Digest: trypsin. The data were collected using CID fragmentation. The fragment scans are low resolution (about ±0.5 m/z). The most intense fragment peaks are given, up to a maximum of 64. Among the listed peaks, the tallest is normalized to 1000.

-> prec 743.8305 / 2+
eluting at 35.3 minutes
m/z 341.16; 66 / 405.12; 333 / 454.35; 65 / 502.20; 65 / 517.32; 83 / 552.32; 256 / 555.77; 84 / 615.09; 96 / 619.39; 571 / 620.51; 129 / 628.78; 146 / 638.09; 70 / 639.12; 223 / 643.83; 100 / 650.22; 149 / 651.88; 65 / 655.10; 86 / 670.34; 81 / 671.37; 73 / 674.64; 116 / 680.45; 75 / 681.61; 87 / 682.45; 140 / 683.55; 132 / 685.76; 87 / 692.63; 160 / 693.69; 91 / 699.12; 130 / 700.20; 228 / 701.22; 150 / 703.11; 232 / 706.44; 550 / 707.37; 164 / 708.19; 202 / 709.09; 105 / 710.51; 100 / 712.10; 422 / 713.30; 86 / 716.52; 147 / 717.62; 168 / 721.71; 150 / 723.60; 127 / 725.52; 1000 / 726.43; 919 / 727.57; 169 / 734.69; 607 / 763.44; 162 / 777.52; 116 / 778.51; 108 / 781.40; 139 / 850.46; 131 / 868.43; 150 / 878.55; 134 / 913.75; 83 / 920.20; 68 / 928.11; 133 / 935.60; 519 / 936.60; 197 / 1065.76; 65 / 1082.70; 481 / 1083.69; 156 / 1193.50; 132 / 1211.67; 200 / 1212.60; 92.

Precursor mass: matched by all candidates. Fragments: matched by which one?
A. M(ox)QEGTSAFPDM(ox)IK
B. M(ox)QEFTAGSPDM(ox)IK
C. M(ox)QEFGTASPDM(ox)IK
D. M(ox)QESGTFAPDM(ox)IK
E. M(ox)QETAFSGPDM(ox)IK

Option C: M(ox)QEFGTASPDM(ox)IK. Ion types: b and y; matched: 8 for A, 11 for B, 13 for C, 7 for D and 7 for E.

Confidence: very high, 99%
Ion assignments:
m/z 405.12: b3
m/z 552.32: b4
m/z 619.39: y5
m/z 620.51: y5 iso1
m/z 706.44: y6
m/z 707.37: y6 iso1
m/z 710.51: b6
m/z 734.69: parent-H2O²⁺
m/z 763.44: b7-H2O
m/z 777.52: y7
m/z 781.40: b7
m/z 850.46: b8-H2O
m/z 868.43: b8
m/z 878.55: y8
m/z 935.60: y9
m/z 936.60: y9 iso1
m/z 1082.70: y10
m/z 1083.69: y10 iso1
m/z 1211.67: y11
m/z 1212.60: y11 iso1